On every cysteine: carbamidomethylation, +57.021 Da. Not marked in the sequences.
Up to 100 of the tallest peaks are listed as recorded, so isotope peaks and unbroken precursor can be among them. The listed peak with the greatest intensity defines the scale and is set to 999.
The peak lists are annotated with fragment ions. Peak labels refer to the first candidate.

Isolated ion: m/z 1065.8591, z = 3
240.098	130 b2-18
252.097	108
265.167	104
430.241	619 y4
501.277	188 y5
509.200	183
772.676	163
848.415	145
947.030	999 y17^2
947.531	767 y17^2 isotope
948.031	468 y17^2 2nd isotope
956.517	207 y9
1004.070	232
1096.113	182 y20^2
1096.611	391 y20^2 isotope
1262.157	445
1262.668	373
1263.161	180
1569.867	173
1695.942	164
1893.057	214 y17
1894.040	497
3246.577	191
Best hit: EQEGTESDEGQLPQVLEELKDLQVAPGTR
How sure: 60%

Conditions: Organism(s): Mus musculus. Laser microdissection of type I and II soleus fiber sarcoplasm; formic acid lysis, reduction/alkylation, tryptic digestion; ~200 ng peptides on UltiMate 3000 nano LC coupled to Q Exactive, label-free DDA; Mascot search, spectral counting. Sample conditions: material: soleus muscle fiber sarcoplasm, laser-microdissected; extract: tryptic digest. Proteins were proteolysed with trypsin. Acquisition instrument: Q Exactive.